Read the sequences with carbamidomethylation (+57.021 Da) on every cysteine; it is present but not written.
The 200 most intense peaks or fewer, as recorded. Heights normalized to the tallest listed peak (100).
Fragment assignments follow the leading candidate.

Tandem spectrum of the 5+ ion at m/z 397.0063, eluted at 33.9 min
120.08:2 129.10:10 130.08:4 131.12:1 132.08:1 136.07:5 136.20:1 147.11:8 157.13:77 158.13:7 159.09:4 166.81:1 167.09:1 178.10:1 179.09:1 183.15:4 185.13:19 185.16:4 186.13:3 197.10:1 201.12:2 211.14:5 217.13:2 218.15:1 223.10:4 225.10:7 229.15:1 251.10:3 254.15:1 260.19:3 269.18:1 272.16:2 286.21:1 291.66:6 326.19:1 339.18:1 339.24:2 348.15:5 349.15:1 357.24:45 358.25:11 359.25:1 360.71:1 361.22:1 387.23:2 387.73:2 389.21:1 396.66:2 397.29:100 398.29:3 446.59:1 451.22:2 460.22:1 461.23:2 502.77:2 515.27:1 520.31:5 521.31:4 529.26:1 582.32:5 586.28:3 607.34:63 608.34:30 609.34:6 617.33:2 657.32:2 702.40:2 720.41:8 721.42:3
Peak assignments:
y1 +K 147.11
y2 +A 218.15
y3++ +H 178.10
y5 +SS 529.26
y6 +G 586.28
y7 +A 657.32
y9++ +PF 451.22
y10++ +K 515.27
b2 +SH 225.10
y1-H2O 129.10
y1-NH3 130.08
y2-NH3 201.12
a2 197.10
imm. F 120.08
imm. W 159.09
Proposed peptide: SHLGNEWKKPFAGSSHAK
Posterior probability: 0.90
Theoretical neutral mass: 1979.9966 Da
Intensity explained: 9%
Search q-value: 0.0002
Species: Arabidopsis thaliana
Stretches of unproven order: S1-H2, L3-K8, P10-F11
Another precursor seems to contribute: ALSYPLK, 2+, precursor 396.24. Ions: b2 185.13, y2 260.19, b3 272.16, y3 357.24, y4 520.31, y5 607.34, y6 720.41

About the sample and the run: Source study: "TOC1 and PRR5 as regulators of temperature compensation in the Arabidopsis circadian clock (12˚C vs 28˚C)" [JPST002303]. organism=Arabidopsis thaliana. The peptides result from digestion with trypsin. Setup: Orbitrap Exploris 480, HCD.